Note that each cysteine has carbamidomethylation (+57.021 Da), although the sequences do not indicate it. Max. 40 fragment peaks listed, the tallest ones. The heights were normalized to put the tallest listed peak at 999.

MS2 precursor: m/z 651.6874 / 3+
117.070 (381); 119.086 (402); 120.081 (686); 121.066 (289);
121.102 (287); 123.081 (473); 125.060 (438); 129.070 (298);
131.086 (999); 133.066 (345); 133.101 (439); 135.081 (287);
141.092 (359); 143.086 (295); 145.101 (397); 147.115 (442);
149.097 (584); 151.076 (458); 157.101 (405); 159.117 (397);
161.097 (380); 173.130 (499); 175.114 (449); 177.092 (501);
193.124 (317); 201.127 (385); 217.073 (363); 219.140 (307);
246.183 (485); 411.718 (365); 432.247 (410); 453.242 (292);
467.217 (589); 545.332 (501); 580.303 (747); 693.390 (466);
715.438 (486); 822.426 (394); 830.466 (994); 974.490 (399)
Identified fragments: no ion series assigned
Peptide matches: no peptide assigned
Precursor neutral mass: 1952.040 Da

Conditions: Biological source: Homo sapiens. Sample conditions: material: integrin adhesion complexes from keratinocytes; time: 72 h culture; extract: DTBP-crosslinked integrin adhesion complex isolation, in-gel trypsin digestion. The proteins were cleaved with trypsin. Instrument for these spectra: Q Exactive HF.